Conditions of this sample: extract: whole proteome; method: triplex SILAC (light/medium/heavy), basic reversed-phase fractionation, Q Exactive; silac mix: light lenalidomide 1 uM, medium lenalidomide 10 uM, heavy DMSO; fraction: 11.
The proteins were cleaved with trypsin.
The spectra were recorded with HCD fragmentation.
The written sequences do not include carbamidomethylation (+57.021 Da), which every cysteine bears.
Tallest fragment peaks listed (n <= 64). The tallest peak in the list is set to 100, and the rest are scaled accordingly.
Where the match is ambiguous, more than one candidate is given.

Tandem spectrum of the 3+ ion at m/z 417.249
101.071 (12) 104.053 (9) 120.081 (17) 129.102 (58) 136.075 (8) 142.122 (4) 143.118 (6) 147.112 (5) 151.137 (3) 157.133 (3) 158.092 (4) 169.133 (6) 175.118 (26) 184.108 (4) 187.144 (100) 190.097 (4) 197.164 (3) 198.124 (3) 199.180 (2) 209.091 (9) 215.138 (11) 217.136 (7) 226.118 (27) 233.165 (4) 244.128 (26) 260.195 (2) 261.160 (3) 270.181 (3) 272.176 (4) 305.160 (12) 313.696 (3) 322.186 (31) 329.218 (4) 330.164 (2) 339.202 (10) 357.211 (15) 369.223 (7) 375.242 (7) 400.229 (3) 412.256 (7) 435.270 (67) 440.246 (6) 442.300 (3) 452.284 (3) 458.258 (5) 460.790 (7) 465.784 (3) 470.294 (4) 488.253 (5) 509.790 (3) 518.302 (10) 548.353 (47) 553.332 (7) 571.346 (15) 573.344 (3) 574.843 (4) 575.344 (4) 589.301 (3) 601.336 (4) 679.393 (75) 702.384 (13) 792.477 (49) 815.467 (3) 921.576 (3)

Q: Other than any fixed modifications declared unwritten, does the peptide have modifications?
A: No reportable modification.

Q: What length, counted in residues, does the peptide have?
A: Number of residues: 10.

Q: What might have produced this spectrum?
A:
#1 TLDKIMILFR - almost certain

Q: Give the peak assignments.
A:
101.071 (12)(?) 104.053 (9)(imm. M) 120.081 (17)(imm. F) 129.102 (58)(?) 136.075 (8)(?) 142.122 (4)(?) 143.118 (6)(?) 147.112 (5)(?) 151.137 (3)(?) 157.133 (3)(?) 158.092 (4)(y1-17) 169.133 (6)(?) 175.118 (26)(y1) 184.108 (4)(?) 187.144 (100)(a2) 190.097 (4)(?) 197.164 (3)(?) 198.124 (3)(?) 199.180 (2)(?) 209.091 (9)(?) 215.138 (11)(b2) 217.136 (7)(?) 226.118 (27)(?) 233.165 (4)(internal LF-28) 244.128 (26)(internal DK) 260.195 (2)(?) 261.160 (3)(internal LF) 270.181 (3)(?) 272.176 (4)(?) 305.160 (12)(y2-17) 313.696 (3)(?) 322.186 (31)(y2) 329.218 (4)(?) 330.164 (2)(b3) 339.202 (10)(?) 357.211 (15)(internal LDK) 369.223 (7)(?) 375.242 (7)(?) 400.229 (3)(?) 412.256 (7)(?) 435.270 (67)(y3) 440.246 (6)(b4-18) 442.300 (3)(?) 452.284 (3)(?) 458.258 (5)(b4) 460.790 (7)(y7^2) 465.784 (3)(?) 470.294 (4)(internal LDKI) 488.253 (5)(internal DKIM) 509.790 (3)(y8-17^2) 518.302 (10)(y8^2) 548.353 (47)(y4) 553.332 (7)(b5-18) 571.346 (15)(b5) 573.344 (3)(?) 574.843 (4)(y9^2) 575.344 (4)(y9^2 isotope) 589.301 (3)(?) 601.336 (4)(?) 679.393 (75)(y5) 702.384 (13)(b6) 792.477 (49)(y6) 815.467 (3)(b7) 921.576 (3)(?)

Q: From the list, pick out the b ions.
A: b2, b3, b4, b5, b6 and b7.

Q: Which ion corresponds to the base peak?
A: m/z 187.144 represents a2, namely the first 2 residues (TL), charge 1+, minus CO.

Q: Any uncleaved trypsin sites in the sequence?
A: Yes; the enzyme missed 1, after K4.

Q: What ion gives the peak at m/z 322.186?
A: You are looking at y2 at m/z 322.186, which corresponds to the last 2 residues (FR), charge 1+.